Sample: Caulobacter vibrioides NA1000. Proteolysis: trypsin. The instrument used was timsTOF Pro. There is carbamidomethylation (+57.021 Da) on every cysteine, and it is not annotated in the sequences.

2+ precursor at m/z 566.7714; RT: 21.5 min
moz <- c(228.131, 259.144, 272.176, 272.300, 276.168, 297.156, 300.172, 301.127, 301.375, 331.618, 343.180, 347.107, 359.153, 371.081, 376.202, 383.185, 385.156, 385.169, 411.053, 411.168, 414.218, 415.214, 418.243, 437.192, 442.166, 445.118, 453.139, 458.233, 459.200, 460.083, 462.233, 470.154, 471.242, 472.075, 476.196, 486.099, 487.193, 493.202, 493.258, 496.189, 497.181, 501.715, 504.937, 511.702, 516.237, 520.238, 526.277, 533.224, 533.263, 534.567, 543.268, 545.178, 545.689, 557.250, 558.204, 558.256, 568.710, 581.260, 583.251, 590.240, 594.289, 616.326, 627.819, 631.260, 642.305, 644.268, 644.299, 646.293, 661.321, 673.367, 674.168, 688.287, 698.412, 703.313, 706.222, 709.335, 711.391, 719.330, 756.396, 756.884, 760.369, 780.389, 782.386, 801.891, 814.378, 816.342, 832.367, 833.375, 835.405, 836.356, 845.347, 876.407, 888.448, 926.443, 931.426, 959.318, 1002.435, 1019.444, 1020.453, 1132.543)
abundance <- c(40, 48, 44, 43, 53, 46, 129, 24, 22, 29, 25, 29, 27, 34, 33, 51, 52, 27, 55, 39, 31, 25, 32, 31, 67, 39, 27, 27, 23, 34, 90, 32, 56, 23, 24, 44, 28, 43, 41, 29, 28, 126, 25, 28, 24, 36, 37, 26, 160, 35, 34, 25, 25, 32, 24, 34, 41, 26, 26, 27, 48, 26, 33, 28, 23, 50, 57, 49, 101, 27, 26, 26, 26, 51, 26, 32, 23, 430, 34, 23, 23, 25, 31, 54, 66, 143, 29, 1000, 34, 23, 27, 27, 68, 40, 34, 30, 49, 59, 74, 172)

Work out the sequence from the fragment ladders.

Precursor neutral mass is 1131.528 Da (m/z 566.7714, charge state 2+).

For the y series, read from the C-terminus and start from water plus a proton (19.018):
y2 276.168: +257.150 = a gap, perhaps E + K, or R + T
y 462.233: +186.065 = a gap, perhaps W, or A + D, or E + G
y 533.263: +71.030 = A
y 719.330: +186.067 = a gap, perhaps W, or A + D, or E + G
y 833.375: +114.045 = N
y 1019.444: +186.069 = W
MH+ - last y ion: 113.09 = L/I

Here is the b series, read from the N-terminus and starting from a proton (1.007):
b2 300.172: +299.165 = a gap, perhaps L/I + W
b3 414.218: +114.046 = N
b4 471.242: +57.024 = G

Joining the ladders at b 471.242 and y 533.263: 129.04 = E

Combined: LWNGEA(186.065 Da)(257.150 Da). These steps give only the mass of each gap. L stands for leucine or isoleucine, which have the same mass.

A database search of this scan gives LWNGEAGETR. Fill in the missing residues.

- GE: calculated 186.064, observed 186.065
- TR: calculated 257.149, observed 257.150
The whole peptide comes to 1131.531 Da, against 1131.528 measured.

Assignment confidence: high, 99%
Interpreted peaks: y2 = 276.168, y4 = 462.233, y5 = 533.263, y7 = 719.330, y8 = 833.375, y9 = 1019.444, b2 = 300.172, b3 = 414.218, b4 = 471.242, y2-NH3 = 259.144, y5-NH3 = 516.237, y6-H2O = 644.299, y8-NH3 = 816.342, y9-NH3 = 1002.435, y9-NH3++ = 501.715, b5-NH3 = 583.251, a2 = 272.176, parent-NH3++ = 558.256, parent = 1132.543, internal WNGE = 487.193, y9 isotope = 1020.453